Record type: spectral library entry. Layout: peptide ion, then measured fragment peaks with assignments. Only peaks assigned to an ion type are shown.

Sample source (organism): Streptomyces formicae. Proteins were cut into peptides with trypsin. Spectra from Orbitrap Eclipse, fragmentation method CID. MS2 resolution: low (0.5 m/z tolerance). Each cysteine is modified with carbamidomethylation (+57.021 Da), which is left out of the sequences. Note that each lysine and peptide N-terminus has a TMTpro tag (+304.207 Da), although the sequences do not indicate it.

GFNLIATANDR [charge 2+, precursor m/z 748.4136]
362.21=0.12 = b1
475.22=0.10 = y4
509.34=0.11 = b2
559.31=0.08 = y5-17
576.31=0.17 = y5
623.42=0.32 = b3
624.38=0.11 = b3 iso1
630.30=0.09 = y6-17
647.34=0.42 = y6
648.30=0.08 = y6 iso1
736.44=0.65 = b4
739.35=0.63 = precursor-18^2
760.37=0.26 = y7
849.50=0.63 = b5
873.53=0.25 = y8
920.59=0.40 = b6
987.52=0.24 = y9
1021.55=0.20 = b7
1092.63=0.12 = b8
1134.63=0.19 = y10
1321.74=1.00 = b10
1322.65=0.22 = b10 iso1
Probability correct: 99%

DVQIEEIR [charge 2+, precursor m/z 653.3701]
288.16=0.36 = y2
417.18=0.12 = y3
420.16=0.34 = b1
519.28=0.07 = b2
546.22=0.04 = y4
630.29=0.03 = b3-17
644.29=0.05 = precursor-18^2
647.42=0.11 = b3
760.33=0.15 = b4
886.57=0.47 = y7
887.44=0.04 = y7 iso1
889.47=0.28 = b5
1001.49=0.02 = b6-17
1018.55=1.00 = b6
1019.54=0.04 = b6 iso1
1131.57=0.15 = b7
1132.43=0.04 = b7 iso1
Probability correct: 99%

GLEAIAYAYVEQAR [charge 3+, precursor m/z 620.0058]
246.16=0.13 = y2
374.17=0.21 = y3
375.17=0.05 = y3 iso1
394.72=0.17 = b5^2
430.25=0.47 = b6^2
491.27=0.05 = y8-18^2
500.25=0.12 = y8^2
503.26=0.35 = y4
504.26=0.06 = y4 iso1
511.76=0.60 = b7^2
535.71=0.06 = y9^2
547.28=1.00 = b8^2
592.29=0.06 = y10^2
602.28=0.52 = y5
603.25=0.15 = y5 iso1
628.90=0.29 = b9^2
675.43=0.15 = b4
678.39=0.51 = b10^2
742.89=0.19 = b11^2
765.41=0.54 = y6
766.40=0.18 = y6 iso1
788.48=0.11 = b5
789.41=0.06 = b5 iso1
806.84=0.06 = b12^2
836.41=0.21 = y7
837.39=0.08 = y7 iso1
842.38=0.27 = b13^2
859.49=0.19 = b6
860.52=0.04 = b6 iso1
999.48=0.19 = y8
1000.46=0.06 = y8 iso1
1022.53=0.04 = b7
1070.45=0.06 = y9
1093.60=0.09 = b8
Probability correct: 99%

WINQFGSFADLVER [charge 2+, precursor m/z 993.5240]
463.30=0.33 = a1
491.29=0.62 = b1
492.29=0.19 = b1 iso1
516.35=1.00 = y4
517.33=0.41 = y4 iso1
604.40=0.46 = b2
605.44=0.23 = b2 iso1
631.39=0.11 = y5
718.48=0.34 = b3
719.45=0.19 = b3 iso1
846.49=0.48 = b4
847.48=0.34 = b4 iso1
936.45=0.13 = y8
965.61=0.14 = a5
976.47=0.36 = b5-17 or y9-17
1137.65=0.13 = b7
1140.57=0.35 = y10
1251.65=0.12 = y11-17
1268.66=0.17 = y11
1355.75=0.12 = b9
1382.70=0.51 = y12
1470.76=0.51 = b10
1495.76=0.35 = y13
1682.84=0.30 = b12
1683.86=0.26 = b12 iso1
Probability correct: 99%